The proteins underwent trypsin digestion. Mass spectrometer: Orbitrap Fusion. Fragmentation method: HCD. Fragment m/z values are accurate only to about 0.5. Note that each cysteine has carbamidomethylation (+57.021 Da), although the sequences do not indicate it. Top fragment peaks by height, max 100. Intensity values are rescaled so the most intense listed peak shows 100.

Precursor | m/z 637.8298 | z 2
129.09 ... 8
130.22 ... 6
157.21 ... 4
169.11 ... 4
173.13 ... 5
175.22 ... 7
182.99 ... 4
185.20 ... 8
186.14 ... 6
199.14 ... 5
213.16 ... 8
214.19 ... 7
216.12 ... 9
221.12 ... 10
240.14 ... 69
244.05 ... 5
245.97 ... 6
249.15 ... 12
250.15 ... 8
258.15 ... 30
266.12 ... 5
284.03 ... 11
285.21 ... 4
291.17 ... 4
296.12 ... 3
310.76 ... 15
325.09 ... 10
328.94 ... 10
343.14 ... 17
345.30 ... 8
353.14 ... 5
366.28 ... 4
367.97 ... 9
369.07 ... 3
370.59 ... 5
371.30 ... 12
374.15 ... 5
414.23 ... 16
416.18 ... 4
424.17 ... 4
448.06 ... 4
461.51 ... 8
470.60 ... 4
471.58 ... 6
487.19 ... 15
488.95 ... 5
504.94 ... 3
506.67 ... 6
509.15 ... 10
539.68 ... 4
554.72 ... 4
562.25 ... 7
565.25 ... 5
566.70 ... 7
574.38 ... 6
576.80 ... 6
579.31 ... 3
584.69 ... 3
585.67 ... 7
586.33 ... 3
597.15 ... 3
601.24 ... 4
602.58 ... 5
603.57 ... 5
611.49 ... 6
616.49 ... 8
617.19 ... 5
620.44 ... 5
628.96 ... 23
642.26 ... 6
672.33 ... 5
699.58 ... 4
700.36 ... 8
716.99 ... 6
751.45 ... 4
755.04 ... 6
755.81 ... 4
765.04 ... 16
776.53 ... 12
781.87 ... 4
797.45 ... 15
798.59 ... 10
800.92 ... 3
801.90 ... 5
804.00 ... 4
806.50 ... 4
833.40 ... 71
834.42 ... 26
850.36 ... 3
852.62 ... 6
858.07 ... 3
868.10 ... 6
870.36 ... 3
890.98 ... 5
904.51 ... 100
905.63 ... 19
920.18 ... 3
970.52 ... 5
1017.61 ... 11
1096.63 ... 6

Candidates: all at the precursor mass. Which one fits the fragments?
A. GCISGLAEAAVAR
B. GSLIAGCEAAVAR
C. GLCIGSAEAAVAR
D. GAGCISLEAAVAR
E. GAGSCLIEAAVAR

Result: B, GSLIAGCEAAVAR. Ion types: b and y; matched: 7 for A, 13 for B, 6 for C, 8 for D and 8 for E.

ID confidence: 99%
Fragment ions: 904.51 y9+ | 833.40 y8+ | 240.14 b3-H2O+ | 258.15 b3+ | 834.42 y8+ M+1 | 628.96 precursor-H2O++ | 905.63 y9+ M+1 | 414.23 a5+ | 776.53 y7+ | 371.30 b4+ | 1017.61 y10+ | 616.49 y6+ | 345.30 y3+ | 175.22 y1+ | 157.21 y1-H2O+